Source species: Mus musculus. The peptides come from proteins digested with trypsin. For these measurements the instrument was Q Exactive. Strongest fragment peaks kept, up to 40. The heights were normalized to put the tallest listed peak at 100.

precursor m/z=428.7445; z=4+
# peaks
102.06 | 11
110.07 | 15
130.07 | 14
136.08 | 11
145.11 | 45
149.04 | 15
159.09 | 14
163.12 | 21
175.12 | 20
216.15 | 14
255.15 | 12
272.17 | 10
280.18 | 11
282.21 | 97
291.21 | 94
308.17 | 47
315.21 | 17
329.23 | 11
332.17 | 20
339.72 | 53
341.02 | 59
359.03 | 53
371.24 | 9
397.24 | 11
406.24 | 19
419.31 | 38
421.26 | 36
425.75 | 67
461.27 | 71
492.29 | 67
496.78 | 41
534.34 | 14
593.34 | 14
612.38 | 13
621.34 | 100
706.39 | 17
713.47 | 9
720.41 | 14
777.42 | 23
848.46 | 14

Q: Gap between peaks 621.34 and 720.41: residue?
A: A difference of 99.07 is observed; it matches valine (V), residue mass 99.07.

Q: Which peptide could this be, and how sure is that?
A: [iTRAQ4plex]-YLAEVAAGDDK[iTRAQ4plex]K[iTRAQ4plex], very strong

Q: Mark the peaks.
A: imm(E) (102.06), imm(Y) (136.08), whole tag (145.11), a1 (280.18), y2(2+) (282.21), y1 (291.21), b1 (308.17), y3(2+) (339.72), y4(2+) (397.24), b2 (421.26), y5(2+) (425.75), y6(2+) (461.27), b3 (492.29), y7(2+) (496.78), a4 (593.34), b4 (621.34), b5 (720.41)

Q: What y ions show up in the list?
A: y1, y2, y3, y4, y5, y6 and y7.

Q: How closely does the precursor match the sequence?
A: The calculated m/z is 428.7452, so the error is -1.7 ppm.

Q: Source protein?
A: 14-3-3 protein zeta/delta (Ywhaz, P63101), residues 128 to 139.

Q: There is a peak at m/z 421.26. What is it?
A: The peak at m/z 421.26 is assigned to b2, which represents the first 2 residues (YL), charge 1+.